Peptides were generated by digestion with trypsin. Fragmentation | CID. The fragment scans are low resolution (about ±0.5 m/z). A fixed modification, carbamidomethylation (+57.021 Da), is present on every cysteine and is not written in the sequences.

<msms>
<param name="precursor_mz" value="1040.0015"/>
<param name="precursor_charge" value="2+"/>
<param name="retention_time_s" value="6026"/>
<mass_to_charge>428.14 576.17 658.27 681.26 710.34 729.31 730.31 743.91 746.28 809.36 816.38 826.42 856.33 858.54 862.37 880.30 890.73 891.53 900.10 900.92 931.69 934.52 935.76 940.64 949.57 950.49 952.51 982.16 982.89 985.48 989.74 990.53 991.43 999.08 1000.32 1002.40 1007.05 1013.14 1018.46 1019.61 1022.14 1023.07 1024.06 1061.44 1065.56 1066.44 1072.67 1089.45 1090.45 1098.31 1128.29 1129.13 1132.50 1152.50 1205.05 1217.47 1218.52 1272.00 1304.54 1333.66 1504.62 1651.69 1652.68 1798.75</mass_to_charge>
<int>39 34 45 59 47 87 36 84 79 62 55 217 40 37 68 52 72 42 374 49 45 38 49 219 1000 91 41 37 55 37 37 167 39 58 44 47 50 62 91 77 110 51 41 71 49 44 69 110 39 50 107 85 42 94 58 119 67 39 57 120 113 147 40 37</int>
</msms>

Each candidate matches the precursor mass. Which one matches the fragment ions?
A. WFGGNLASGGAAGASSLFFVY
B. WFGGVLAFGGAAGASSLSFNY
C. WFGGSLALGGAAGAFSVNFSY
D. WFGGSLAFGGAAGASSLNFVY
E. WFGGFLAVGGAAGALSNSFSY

A. Matched b and y ions: 15 for A, 2 for B, 2 for C, 4 for D and 1 for E.

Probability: 99%
Fragment matches: 428.14 (y3), 658.27 (b6-NH3), 729.31 (b7-NH3), 730.31 (b7-NH3+i), 746.28 (b7), 816.38 (b8-NH3), 990.53 (y9), 991.43 (y9+i), 1018.46 (b11), 1089.45 (b12), 1090.45 (b12+i), 1132.50 (y11), 1217.47 (b14), 1218.52 (b14+i), 1304.54 (b15), 1333.66 (y14), 1504.62 (b17), 1651.69 (b18), 1652.68 (b18+i), 1798.75 (b19)